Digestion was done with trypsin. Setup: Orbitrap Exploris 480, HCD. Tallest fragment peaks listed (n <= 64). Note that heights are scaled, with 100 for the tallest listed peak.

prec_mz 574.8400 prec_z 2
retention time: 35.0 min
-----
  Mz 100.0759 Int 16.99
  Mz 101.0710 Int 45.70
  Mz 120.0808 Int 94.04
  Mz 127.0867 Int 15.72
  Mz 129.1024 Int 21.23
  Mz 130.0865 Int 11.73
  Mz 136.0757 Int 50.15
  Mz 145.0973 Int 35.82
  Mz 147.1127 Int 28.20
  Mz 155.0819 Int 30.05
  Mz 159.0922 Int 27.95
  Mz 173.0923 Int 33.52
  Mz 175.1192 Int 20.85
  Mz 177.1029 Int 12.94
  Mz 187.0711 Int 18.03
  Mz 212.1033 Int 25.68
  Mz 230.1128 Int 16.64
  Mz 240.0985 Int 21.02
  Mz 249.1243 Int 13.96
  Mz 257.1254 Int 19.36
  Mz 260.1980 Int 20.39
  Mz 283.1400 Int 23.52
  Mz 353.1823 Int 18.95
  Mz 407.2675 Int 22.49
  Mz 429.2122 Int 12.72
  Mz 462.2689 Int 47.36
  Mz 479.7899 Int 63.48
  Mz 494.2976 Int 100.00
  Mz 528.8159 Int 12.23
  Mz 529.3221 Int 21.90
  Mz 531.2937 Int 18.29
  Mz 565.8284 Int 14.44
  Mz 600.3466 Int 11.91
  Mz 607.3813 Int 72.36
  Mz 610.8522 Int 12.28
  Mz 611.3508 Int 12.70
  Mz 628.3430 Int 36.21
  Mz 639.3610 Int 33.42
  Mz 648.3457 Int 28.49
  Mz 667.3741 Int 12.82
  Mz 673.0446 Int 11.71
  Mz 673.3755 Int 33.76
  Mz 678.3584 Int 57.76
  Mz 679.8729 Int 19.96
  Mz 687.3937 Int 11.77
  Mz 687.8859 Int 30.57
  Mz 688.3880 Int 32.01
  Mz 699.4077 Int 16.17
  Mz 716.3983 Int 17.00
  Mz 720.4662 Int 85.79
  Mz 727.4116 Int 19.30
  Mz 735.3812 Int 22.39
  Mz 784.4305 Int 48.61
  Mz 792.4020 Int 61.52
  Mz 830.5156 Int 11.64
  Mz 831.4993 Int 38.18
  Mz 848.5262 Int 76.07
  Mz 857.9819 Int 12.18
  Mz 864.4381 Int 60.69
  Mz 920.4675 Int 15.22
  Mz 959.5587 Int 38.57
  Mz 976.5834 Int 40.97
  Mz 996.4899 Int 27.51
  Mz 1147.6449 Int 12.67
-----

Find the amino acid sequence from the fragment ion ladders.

The precursor's neutral mass is 1147.665 Da, given m/z 574.8400 and charge 2+.

With water plus a proton (19.018) as the starting point, the y ladder from the C-terminus reads:
y1 147.1127: +128.0949 = K
y2 260.1980: +113.0853 = L/I
y3 407.2675: +147.0695 = F
y4 494.2976: +87.0301 = S
y5 607.3813: +113.0837 = L/I
y6 720.4662: +113.0849 = L/I
y7 848.5262: +128.0600 = Q
y8 976.5834: +128.0572 = Q
How far from the last y ion to MH+? 172.09 = perhaps A + T (order unknown)

b ions: N-terminus first, starting mass one proton (1.007):
b2 173.0923: +172.0850 = perhaps A + T (order unknown)
b4 429.2122: +256.1199 = a mass that would fit Q + Q

Sequence with mass gaps: (172.0850 Da)QQLLSFLK. Each L may be isoleucine.

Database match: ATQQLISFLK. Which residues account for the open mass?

AT accounts for the 172.0850 gap (calc. 172.085).
Its calculated mass is 1147.660 Da, and the precursor gives 1147.665.

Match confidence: secure
Annotated peaks: 147.1127 -> y1 | 260.1980 -> y2 | 407.2675 -> y3 | 494.2976 -> y4 | 607.3813 -> y5 | 720.4662 -> y6 | 848.5262 -> y7 | 976.5834 -> y8 | 173.0923 -> b2 | 429.2122 -> b4 | 129.1024 -> y1-H2O | 130.0865 -> y1-NH3 | 830.5156 -> y7-H2O | 831.4993 -> y7-NH3 | 959.5587 -> y8-NH3 | 479.7899 -> y8-H2O^2+ | 155.0819 -> b2-H2O | 283.1400 -> b3-H2O | 145.0973 -> a2 | 565.8284 -> parent-H2O^2+ | 212.1033 -> TQ-H2O internal | 230.1128 -> TQ internal | 257.1254 -> QQ internal | 101.0710 -> Q immonium | 120.0808 -> F immonium
Apparently also in the isolation window: GDRVSLVGFGSWSVTR, 3+, precursor 574.97. Ions: 175.1192 -> y1 | 462.2689 -> y4 | 628.3430 -> b6 | 648.3457 -> y5 | 727.4116 -> b7 | 735.3812 -> y6 | 784.4305 -> b8 | 792.4020 -> y7 | 996.4899 -> y9